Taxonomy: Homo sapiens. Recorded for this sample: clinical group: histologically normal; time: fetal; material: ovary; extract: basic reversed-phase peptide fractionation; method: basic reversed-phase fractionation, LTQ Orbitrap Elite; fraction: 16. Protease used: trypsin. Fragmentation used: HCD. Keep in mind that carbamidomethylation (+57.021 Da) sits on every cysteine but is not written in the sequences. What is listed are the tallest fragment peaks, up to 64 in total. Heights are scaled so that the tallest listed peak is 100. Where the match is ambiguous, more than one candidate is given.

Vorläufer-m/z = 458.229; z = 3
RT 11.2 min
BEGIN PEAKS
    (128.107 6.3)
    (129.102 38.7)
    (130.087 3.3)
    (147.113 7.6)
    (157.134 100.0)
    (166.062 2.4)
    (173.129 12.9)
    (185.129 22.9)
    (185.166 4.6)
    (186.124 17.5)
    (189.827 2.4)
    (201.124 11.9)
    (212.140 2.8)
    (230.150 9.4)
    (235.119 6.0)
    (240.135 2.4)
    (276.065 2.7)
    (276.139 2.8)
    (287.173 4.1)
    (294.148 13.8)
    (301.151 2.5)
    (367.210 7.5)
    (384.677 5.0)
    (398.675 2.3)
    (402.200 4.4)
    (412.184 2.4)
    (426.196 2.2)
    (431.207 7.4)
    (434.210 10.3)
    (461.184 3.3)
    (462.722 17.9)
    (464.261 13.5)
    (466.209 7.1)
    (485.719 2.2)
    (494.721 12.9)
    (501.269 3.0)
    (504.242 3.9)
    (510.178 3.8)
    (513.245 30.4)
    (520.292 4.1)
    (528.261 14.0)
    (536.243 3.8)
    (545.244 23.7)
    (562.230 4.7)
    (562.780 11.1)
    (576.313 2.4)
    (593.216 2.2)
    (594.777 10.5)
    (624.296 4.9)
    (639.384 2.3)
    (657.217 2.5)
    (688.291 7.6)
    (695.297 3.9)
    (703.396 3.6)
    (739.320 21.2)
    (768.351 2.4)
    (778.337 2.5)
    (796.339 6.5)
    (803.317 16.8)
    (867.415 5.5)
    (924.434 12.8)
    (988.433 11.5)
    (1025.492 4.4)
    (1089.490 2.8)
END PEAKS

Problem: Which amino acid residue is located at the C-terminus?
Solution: The residue is lysine (K).

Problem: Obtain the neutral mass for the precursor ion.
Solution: 1371.665 Da, which is the difference m/z − 1.00728 multiplied by 3.

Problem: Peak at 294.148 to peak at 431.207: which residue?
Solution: Spacing 137.059 -> histidine (H), residue mass 137.059.

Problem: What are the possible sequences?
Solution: AIVTGKDCPHM(ox)K - very strong

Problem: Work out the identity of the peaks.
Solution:
* 129.102 = y1-H2O
* 130.087 = y1-NH3
* 147.113 = y1
* 157.134 = a2
* 173.129 = internal VT-CO
* 185.129 = b2
* 186.124 = internal GK
* 201.124 = internal VT
* 230.150 = y2-CH4SO
* 235.119 = internal PH
* 276.065 = internal DC
* 276.139 = y2-H2O
* 287.173 = internal TGK
* 294.148 = y2
* 301.151 = internal GKD
* 367.210 = y3-CH4SO
* 402.200 = internal TGKD
* 431.207 = y3
* 434.210 = y7-CH4SO 2+
* 461.184 = internal GKDC
* 462.722 = y8-CH4SO 2+
* 464.261 = y4-CH4SO
* 466.209 = y7 2+
* 485.719 = y8-H2O 2+
* 494.721 = y8 2+
* 510.178 = internal DCPH
* 513.245 = y9-CH4SO 2+
* 528.261 = y4
* 536.243 = y9-H2O 2+
* 545.244 = y9 2+
* 562.780 = y10-CH4SO 2+
* 594.777 = y10 2+
* 624.296 = y5-CH4SO
* 688.291 = y5
* 739.320 = y6-CH4SO
* 803.317 = y6
* 867.415 = y7-CH4SO
* 924.434 = y8-CH4SO
* 988.433 = y8
* 1089.490 = y9

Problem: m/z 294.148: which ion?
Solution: Assignment for m/z 294.148: y2, i.e. the last 2 residues (MK), charge 1+.

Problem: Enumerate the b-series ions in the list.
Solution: b2.